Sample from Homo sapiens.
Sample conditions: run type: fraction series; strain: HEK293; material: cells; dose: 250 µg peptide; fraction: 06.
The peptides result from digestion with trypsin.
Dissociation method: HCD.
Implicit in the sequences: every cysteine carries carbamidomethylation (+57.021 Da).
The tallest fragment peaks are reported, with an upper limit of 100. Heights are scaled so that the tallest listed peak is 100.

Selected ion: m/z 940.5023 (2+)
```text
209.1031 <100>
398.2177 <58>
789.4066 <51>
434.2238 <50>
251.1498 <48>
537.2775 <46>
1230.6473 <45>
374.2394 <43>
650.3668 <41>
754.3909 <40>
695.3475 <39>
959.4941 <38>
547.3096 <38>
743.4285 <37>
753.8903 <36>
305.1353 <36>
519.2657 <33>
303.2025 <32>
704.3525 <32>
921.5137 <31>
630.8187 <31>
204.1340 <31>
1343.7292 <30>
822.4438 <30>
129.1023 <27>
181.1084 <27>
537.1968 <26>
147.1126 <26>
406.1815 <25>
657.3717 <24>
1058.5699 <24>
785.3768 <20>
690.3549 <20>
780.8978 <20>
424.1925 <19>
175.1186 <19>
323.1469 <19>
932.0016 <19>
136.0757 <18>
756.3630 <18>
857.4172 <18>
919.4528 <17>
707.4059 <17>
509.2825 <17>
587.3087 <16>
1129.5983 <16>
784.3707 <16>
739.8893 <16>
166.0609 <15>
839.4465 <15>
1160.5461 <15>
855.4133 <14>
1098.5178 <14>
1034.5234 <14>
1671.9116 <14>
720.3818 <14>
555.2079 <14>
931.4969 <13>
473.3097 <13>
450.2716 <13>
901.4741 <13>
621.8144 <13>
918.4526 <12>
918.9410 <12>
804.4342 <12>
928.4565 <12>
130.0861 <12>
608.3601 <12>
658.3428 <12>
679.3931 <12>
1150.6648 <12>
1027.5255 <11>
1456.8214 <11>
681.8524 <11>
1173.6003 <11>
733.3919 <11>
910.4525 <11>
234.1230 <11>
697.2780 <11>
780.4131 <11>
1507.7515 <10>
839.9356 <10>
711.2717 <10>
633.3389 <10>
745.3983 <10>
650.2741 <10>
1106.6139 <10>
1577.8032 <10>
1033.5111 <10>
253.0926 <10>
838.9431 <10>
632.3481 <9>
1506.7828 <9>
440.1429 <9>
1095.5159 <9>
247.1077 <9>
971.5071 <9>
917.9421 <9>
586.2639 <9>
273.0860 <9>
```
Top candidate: HANTLITAVHDSFVAVGK [near certain, 99%]
PTMs: none
Chemical formula: C84H134N24O25
Cleavages seen: 16 of 17
Taxon: Homo sapiens
Residues whose order the peaks leave open: H1-A2
What each peak is:
m/z 129.1023: y1-H2O
m/z 130.0861: y1-NH3
m/z 147.1126: y1
m/z 181.1084: a2
m/z 204.1340: y2
m/z 209.1031: b2
m/z 253.0926: internal HD
m/z 303.2025: y3
m/z 305.1353: b3-H2O
m/z 323.1469: b3
m/z 374.2394: y4
m/z 406.1815: b4-H2O
m/z 424.1925: b4
m/z 473.3097: y5
m/z 509.2825: a5
m/z 519.2657: b5-H2O
m/z 537.2775: b5
m/z 587.3087: b11^2
m/z 621.8144: b12-H2O^2
m/z 630.8187: b12^2
m/z 632.3481: b6-H2O
m/z 633.3389: b6-NH3
m/z 650.3668: b6
m/z 695.3475: b13-H2O^2
m/z 704.3525: b13^2
m/z 707.4059: y7
m/z 733.3919: b7-H2O
m/z 753.8903: b14^2
m/z 754.3909: b14^2+i
m/z 780.8978: b15-NH3^2
m/z 789.4066: b15^2
m/z 804.4342: b8-H2O
m/z 822.4438: b8
m/z 838.9431: b16^2
m/z 839.4465: b16^2+i
m/z 921.5137: b9
m/z 931.4969: parent-H2O^2
m/z 932.0016: parent-H2O^2+i
m/z 959.4941: y9
m/z 1058.5699: b10
m/z 1129.5983: y11
m/z 1173.6003: b11
m/z 1230.6473: y12
m/z 1343.7292: y13
m/z 1456.8214: y14
m/z 1506.7828: b14
m/z 1577.8032: b15
m/z 1671.9116: y16